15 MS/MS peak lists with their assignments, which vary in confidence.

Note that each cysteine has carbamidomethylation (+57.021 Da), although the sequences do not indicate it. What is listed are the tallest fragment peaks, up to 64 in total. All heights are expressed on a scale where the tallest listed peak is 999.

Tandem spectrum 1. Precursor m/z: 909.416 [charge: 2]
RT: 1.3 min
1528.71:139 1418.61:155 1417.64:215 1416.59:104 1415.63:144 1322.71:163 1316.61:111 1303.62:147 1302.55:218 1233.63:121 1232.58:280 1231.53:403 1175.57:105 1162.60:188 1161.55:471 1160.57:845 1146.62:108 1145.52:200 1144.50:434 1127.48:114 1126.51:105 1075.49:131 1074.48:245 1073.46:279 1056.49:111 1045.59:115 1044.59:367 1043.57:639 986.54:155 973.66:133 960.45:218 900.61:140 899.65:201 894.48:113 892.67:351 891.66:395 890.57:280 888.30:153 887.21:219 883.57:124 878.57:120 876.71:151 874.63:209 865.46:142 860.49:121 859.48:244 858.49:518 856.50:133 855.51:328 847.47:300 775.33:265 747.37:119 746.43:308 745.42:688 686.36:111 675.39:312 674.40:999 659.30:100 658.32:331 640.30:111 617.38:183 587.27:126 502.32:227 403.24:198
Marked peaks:
y11 1160.57
y11 M+1 1161.55
y12 1231.53
b6 658.32
y12 M+1 1232.58
y13 1302.55
y14 1417.64
y14 M+1 1418.61
y13 M+1 1303.62
b15 1528.71
b5 587.27
b6-18 640.30
b11-18 1056.49
b6 M+1 659.30
Putative peptide: MRIDAAAGNSSLPDEDR
P(correct): 70%

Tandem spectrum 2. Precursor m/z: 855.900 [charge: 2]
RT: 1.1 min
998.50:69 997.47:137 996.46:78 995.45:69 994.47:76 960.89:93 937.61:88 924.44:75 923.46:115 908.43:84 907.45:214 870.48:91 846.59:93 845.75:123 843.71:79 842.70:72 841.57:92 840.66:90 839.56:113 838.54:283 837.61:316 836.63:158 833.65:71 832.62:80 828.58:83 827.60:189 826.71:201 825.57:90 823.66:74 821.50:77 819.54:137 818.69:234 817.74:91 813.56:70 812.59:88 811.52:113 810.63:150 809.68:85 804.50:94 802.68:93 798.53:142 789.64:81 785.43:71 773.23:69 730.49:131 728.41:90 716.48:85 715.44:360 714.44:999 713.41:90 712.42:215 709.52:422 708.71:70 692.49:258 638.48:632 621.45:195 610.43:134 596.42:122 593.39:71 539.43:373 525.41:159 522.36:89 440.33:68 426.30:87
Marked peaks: -
Putative peptide: not identified

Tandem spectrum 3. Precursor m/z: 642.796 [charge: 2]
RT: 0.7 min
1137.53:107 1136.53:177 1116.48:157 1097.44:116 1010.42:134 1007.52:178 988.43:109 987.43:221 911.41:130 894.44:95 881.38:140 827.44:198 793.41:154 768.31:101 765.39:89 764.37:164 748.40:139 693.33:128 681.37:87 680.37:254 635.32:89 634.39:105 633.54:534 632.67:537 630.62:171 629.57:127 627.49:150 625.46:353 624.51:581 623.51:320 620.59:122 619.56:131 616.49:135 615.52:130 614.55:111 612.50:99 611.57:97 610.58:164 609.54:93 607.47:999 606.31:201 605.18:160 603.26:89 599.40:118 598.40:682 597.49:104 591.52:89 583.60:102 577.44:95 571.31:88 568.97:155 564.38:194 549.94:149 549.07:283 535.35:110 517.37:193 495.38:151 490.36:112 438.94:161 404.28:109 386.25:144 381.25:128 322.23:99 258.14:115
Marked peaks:
y9(2+) 607.47
y9-18(2+) 598.40
y5 680.37
y7 987.43
y6 827.44
y4 517.37
b5 605.18
y8 1116.48
y3-18 386.25
b7 881.38
b8 1010.42
y2-17 258.14
y3 404.28
y7 M+1 988.43
b6 768.31
y5 M+1 681.37
Putative peptide: APECFYIEQK
P(correct): 99%

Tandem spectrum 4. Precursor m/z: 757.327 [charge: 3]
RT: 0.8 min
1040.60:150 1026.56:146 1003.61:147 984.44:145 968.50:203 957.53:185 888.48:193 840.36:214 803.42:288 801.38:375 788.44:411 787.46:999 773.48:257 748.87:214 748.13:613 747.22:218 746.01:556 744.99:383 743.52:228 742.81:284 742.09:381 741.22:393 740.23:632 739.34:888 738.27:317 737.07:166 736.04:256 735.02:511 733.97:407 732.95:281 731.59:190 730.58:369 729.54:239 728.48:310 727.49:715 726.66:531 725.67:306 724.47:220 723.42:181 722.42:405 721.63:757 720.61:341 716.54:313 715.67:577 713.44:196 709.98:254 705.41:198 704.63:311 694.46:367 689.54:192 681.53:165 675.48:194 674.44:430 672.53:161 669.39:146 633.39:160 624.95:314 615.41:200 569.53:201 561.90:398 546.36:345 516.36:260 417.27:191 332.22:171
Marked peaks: -
Putative peptide: unassigned

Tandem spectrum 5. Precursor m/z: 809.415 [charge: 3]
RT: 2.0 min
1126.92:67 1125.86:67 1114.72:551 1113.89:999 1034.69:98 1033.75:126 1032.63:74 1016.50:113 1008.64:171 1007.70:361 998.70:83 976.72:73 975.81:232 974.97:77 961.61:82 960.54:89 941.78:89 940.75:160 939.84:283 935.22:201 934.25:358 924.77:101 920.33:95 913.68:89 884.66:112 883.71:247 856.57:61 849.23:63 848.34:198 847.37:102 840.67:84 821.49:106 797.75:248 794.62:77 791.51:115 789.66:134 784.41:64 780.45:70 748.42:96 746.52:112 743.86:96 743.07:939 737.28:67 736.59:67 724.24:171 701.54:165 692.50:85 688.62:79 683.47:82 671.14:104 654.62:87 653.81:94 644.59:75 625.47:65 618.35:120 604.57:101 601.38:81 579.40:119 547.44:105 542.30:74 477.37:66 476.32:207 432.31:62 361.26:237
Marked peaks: -
Putative peptide: no confident match

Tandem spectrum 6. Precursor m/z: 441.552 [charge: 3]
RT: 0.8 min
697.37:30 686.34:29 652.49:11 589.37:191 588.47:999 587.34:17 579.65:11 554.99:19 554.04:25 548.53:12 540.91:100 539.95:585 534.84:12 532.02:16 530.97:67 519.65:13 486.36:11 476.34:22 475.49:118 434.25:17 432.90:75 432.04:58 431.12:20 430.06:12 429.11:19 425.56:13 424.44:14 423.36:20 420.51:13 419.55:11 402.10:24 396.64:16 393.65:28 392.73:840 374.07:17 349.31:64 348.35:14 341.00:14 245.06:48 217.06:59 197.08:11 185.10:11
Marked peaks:
y11(2+) 588.47
y10(2+) 539.95
y9(2+) 475.49
a2 217.06
y6-18 686.34
Putative peptide: FPEGTSVETIDK
P(correct): 80%
Could also be: FPEFRDENIR, probability 10%
More than one sequence is compatible with the scan.

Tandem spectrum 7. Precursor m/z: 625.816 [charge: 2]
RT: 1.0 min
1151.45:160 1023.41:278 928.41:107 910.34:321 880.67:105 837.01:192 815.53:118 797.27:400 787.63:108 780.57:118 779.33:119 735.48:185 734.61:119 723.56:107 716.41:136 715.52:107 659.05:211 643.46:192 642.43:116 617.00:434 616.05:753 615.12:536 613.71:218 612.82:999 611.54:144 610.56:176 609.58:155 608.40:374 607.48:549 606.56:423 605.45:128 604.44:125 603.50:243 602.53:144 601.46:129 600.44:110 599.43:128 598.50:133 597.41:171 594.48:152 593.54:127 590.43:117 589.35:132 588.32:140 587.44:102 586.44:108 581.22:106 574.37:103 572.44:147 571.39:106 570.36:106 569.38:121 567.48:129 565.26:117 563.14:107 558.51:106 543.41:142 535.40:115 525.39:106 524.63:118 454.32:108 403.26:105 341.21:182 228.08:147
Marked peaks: -
Putative peptide: no peptide assigned

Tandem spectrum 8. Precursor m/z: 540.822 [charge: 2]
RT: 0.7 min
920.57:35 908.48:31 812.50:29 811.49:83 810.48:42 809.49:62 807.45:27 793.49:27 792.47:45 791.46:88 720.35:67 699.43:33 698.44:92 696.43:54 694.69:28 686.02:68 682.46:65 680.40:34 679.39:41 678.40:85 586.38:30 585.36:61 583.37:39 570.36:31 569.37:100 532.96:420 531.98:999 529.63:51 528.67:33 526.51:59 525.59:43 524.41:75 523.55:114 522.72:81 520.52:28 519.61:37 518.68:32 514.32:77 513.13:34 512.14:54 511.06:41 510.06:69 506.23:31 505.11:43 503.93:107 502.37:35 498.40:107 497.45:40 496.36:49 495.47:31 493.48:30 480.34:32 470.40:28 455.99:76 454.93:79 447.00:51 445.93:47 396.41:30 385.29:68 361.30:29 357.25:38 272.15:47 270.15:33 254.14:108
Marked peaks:
prec-18(2+) 531.98
y2-18 254.14
b8-18 791.46
b7-18 720.35
y6 682.46
b8 809.49
y5 585.36
b5 496.36
y2 272.15
b8-18 M+1 792.47
b8 M+1 810.48
a3 270.15
y5 M+1 586.38
Putative peptide: ALLTPEIAPR
P(correct): 35%

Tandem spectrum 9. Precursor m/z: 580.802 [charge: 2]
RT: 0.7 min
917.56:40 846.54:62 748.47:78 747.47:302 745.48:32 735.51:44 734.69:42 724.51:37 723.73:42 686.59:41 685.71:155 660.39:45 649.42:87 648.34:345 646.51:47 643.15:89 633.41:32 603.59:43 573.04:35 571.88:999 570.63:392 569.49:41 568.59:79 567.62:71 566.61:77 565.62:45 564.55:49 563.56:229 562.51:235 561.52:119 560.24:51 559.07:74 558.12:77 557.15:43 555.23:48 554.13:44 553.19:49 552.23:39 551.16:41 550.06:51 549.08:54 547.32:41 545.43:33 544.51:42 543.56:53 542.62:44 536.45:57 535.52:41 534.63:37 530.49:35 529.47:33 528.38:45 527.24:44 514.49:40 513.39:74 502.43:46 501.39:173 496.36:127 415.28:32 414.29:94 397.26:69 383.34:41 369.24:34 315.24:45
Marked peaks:
prec-18(2+) 571.88
y6 648.34
y7 747.47
y5 501.39
b5-17 496.36
b4 414.29
y6 M+1 649.42
y7 M+1 748.47
b5 513.39
b4-17 397.26
y8 846.54
y5 M+1 502.43
b6 660.39
y9 917.56
b4 M+1 415.28
Putative peptide: QDAVVFPAGTR
P(correct): 70%

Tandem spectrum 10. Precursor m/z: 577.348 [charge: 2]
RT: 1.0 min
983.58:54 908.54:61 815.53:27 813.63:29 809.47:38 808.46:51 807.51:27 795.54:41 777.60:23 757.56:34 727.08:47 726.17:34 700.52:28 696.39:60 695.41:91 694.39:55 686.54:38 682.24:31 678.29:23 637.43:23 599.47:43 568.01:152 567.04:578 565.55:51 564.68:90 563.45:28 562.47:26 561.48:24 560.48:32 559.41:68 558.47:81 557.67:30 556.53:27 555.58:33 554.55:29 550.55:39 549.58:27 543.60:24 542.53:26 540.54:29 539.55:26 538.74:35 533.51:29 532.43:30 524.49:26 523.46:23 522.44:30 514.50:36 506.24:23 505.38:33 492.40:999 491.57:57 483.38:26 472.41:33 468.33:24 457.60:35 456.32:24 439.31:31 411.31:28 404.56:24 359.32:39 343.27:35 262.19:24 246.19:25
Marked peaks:
y9(2+) 492.40
b9 908.54
y9 983.58
b8 795.54
y3 359.32
y6 686.54
y7 757.56
y4 472.41
b6-18 563.45
y2 246.19
b5 468.33
b8-18 777.60
Putative peptide: VAPEALTLLAR
P(correct): 75%

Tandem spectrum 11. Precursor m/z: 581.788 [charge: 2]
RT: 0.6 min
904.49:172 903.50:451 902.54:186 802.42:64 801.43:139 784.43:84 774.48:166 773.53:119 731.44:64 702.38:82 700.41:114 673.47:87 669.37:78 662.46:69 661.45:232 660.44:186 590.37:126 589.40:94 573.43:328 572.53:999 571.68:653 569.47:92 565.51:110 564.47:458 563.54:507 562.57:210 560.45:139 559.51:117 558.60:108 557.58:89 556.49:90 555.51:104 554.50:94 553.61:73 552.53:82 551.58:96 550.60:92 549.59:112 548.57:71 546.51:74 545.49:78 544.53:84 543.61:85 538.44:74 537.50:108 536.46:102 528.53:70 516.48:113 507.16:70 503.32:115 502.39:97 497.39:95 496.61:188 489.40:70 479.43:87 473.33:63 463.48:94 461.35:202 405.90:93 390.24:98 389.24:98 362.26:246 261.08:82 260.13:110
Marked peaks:
prec-18(2+) 572.53
b8 903.50
y5 573.43
y8 902.54
b8 M+1 904.49
y7 or b7 774.48
b5 590.37
b3 or y3 389.24
Putative peptide: (+42.01)-MSKSNPSEIK
P(correct): 30%

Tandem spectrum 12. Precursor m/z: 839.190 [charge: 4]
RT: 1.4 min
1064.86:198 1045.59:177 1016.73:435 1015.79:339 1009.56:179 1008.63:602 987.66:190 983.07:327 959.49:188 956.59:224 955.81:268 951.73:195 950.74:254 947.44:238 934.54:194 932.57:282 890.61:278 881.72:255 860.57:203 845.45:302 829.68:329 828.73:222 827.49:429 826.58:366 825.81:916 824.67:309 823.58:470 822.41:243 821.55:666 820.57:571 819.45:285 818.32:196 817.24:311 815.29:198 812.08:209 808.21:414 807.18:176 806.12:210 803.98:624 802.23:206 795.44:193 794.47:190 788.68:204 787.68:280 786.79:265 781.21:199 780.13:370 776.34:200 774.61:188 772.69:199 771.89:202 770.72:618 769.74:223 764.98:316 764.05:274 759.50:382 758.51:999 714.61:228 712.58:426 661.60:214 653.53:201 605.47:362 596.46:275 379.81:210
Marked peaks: -
Putative peptide: unassigned

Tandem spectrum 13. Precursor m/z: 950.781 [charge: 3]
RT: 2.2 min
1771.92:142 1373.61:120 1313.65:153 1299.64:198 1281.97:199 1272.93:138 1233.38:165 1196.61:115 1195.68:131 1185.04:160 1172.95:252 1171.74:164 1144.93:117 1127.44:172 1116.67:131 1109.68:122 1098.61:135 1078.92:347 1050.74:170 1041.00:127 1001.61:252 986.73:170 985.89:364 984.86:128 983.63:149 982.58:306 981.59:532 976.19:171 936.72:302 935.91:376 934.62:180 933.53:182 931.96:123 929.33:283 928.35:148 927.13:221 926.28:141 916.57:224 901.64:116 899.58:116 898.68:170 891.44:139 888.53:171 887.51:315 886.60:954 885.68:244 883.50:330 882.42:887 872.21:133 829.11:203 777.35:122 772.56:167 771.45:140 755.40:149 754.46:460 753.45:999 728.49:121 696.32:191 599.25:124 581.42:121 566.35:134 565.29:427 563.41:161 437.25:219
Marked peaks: -
Putative peptide: unassigned

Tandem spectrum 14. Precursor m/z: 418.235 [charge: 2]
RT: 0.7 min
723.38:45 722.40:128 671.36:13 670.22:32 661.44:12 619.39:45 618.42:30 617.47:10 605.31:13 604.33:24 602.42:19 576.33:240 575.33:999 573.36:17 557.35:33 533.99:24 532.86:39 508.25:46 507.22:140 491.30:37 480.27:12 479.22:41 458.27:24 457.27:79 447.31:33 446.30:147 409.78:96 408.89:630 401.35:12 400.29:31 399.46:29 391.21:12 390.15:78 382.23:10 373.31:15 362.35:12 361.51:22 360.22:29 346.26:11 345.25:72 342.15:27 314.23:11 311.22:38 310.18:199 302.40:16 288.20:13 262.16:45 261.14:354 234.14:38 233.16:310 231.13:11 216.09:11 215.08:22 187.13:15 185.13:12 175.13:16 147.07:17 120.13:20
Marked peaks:
y5 575.33
prec-18(2+) 408.89
b2 261.14
a2 233.16
y5 M+1 576.33
y4 446.30
y6 722.40
b3 390.15
y3 345.25
y6 M+1 723.38
b4 491.30
y5-18 557.35
y4 M+1 447.31
imm F 120.13
b3 M+1 391.21
Putative peptide: IFETGLR
P(correct): 95%

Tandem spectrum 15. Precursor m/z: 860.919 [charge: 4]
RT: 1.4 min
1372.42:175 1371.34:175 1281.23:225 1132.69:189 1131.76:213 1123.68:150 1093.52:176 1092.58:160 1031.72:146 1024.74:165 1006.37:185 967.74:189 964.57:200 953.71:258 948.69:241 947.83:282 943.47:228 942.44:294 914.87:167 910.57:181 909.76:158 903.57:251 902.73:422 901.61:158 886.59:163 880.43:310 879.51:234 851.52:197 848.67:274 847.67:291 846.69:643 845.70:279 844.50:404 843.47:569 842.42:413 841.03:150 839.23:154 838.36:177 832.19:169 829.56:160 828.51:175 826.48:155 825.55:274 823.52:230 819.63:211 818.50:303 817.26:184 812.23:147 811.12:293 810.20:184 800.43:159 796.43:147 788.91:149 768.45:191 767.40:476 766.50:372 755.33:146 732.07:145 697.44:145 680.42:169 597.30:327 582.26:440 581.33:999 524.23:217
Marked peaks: -
Putative peptide: unknown

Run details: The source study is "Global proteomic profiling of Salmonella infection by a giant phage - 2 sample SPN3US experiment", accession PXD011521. Proteins were digested with trypsin. Instrument: LTQ Orbitrap Velos. Fragment tolerance: 0.5 m/z.